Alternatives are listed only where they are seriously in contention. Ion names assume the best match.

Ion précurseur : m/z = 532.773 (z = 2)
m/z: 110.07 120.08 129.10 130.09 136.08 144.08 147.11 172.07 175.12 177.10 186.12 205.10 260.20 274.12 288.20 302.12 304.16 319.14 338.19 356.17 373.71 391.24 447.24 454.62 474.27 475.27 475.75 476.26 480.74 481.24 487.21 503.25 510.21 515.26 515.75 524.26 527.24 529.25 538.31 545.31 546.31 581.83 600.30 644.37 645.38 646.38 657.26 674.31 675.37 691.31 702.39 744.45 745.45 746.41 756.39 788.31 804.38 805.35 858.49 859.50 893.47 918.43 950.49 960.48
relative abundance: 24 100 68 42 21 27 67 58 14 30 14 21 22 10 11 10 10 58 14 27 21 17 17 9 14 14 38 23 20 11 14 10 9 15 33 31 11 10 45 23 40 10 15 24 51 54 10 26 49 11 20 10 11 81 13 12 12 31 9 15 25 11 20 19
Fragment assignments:
* 147.11 = y1+ +K
* 260.20 = y2+ +L
* 391.24 = y3+ +M
* 538.31 = y4+ +F
* 675.37 = y5+ +H
* 338.19 = y5++
* 746.41 = y6+ +A
* 373.71 = y6++
* 893.47 = y7+ +F
* 447.24 = y7++
* 950.49 = y8+ +G
* 475.75 = y8++
* 172.07 = b2+ +NG
* 319.14 = b3+ +F
* 527.24 = b5+ +AH
* 674.31 = b6+ +F
* 805.35 = b7+ +M
* 918.43 = b8+ +L
* 129.10 = y1-H2O+
* 130.09 = y1-NH3+
* 302.12 = b3-NH3+
* 510.21 = b5-NH3+
* 144.08 = a2+
* 524.26 = p-NH3++
* 177.10 = int GF-CO
* 205.10 = int GF
* 356.17 = int FAH
* 487.21 = int AHFM
* 110.07 = immonium H
* 120.08 = immonium F
Sequence: NGFAHFMLK, 99%
Formula: C50H73N13O11S; Calculated monoisotopic mass: 1063.5273 Da; Intensity explained: 63%; Measured neutral mass: 1063.531 Da

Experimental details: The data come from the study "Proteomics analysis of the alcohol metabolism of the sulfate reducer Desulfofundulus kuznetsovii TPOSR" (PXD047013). Organism of origin: Desulfofundulus sp. TPOSR. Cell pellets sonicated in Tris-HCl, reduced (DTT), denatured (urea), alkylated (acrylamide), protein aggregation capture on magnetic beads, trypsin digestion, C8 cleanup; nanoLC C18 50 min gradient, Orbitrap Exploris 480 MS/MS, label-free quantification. Experimental condition: strain: TPOSR (DSM 110707); genome: GCF_011393055.1; material: cells; treatment: lactate (20 mM) as electron donor; time: mid-exponential phase. The enzyme used for digestion was trypsin. Instrument used: Orbitrap Exploris 480. Fragmentation used: HCD.